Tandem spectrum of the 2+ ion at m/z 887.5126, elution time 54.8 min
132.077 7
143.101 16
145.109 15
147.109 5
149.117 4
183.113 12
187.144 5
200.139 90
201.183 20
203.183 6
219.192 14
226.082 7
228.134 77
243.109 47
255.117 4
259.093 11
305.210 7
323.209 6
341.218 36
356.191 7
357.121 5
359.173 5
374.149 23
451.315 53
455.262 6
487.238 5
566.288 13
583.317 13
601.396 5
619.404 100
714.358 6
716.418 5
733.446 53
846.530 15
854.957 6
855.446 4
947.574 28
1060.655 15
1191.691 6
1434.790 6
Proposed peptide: NLINQMLTINPAK(itraq8) (confidence 0.99)
Molecular formula: C71[13C]7H136N21[15N]O22S
Theoretical neutral mass: 1773.0125 Da
Mass error: -1.1 ppm
Share of listed intensity explained: 79%
Bonds covered: 10 of 12
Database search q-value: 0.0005
Observed mass: 1773.011 Da
Residues the ladder does not order: N1-L2, P11-A12
Labelled peaks:
- a2, 200.139
- b2, 228.134
- internal NQ, 243.109
- tag ion, 305.210
- b3-H2O, 323.209
- b3, 341.218
- internal INQ, 356.191
- internal NQM, 374.149
- y1, 451.315
- b4, 455.262
- b5-NH3, 566.288
- b5, 583.317
- y3-H2O, 601.396
- y3, 619.404
- b6, 714.358
- y4-NH3, 716.418
- y4, 733.446
- y5, 846.530
- y6, 947.574
- y7, 1060.655
- y8, 1191.691

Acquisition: Protease for the digest: trypsin. Tandem mass spectra were obtained on Q Exactive.